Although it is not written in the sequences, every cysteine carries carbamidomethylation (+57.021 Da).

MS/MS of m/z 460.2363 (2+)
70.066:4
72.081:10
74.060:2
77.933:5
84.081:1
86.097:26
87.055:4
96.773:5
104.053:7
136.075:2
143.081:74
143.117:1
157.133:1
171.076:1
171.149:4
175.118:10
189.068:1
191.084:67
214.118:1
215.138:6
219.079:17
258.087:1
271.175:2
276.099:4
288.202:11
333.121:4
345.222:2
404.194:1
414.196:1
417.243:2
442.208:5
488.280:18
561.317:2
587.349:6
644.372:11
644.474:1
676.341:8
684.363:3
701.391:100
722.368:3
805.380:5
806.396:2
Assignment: SMGGVAELR
Match confidence: high
Modified residues: none | Chemical formula: C37H66N12O13S | Error: -1.4 ppm | Bonds covered: 7 of 8 | Residues the ladder does not order: S1-M2
Fragment ions: [(72.081, "imm(V)"), (86.097, "imm(L/I)"), (104.053, "imm(M)"), (175.118, "y1"), (189.068, "internal MG"), (191.084, "a2"), (214.118, "internal GGV"), (219.079, "b2"), (258.087, "b3-H2O"), (271.175, "y2-NH3"), (276.099, "b3"), (288.202, "y2"), (333.121, "b4"), (417.243, "y3"), (488.280, "y4"), (587.349, "y5"), (644.372, "y6"), (684.363, "y7-NH3"), (701.391, "y7")]

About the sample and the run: Sample conditions: organism: Synechococcus; treatment: cyanophage infection. Protein digestion was performed with trypsin. Run on Q Exactive, fragmented with HCD.